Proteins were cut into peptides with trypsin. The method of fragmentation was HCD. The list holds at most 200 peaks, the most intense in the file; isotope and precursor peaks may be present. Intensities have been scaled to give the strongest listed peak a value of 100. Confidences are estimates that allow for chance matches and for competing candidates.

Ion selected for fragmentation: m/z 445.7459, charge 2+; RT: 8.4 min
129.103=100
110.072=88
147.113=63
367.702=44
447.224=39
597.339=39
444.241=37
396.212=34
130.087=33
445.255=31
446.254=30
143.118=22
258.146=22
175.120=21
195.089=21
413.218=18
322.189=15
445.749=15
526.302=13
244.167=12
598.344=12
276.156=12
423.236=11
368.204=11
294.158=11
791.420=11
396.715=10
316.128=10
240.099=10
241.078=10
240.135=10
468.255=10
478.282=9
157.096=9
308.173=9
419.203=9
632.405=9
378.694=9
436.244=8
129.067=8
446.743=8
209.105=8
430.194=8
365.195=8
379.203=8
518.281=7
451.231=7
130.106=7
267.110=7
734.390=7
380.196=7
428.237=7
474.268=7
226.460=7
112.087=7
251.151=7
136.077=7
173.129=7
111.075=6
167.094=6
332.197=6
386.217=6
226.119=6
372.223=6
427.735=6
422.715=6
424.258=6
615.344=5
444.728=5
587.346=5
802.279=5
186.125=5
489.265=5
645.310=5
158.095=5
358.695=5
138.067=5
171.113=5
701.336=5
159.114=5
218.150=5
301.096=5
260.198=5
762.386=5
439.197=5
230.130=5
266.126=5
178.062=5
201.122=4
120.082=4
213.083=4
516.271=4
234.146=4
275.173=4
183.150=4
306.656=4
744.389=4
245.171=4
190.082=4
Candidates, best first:
1. VGHALHEK (prob. 99%)
PTMs: none | Elemental formula: C39H63N13O11 | Theoretical neutral mass: 889.4770 Da | Mass error: +0.3 ppm | Backbone bonds with an ion: 7 of 7 | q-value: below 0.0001 | Residues whose order the peaks leave open: none
Annotation:
mz,ion
110.072,immonium H
111.075,immonium H+i
129.103,a(2)
130.087,y(1)-NH3
130.106,a(2)+i
147.113,y(1)
157.096,b(2)
167.094,int. GH-CO
195.089,int. GH
209.105,int. HA
251.151,int. LH
258.146,y(2)-H2O
266.126,int. GHA
267.110,int. HE
276.156,y(2)
294.158,b(3)
308.173,b(6)²⁺
322.189,int. HAL
358.695,y(6)-H2O²⁺
365.195,b(4)
367.702,y(6)²⁺
368.204,y(6)²⁺+i
380.196,int. LHE
396.212,y(7)²⁺
396.715,y(7)²⁺+i
413.218,y(3)
445.749,precursor²⁺
451.231,int. ALHE
478.282,b(5)
526.302,y(4)
587.346,a(6)
597.339,y(5)
598.344,y(5)+i
615.344,b(6)
734.390,y(6)
744.389,b(7)
791.420,y(7)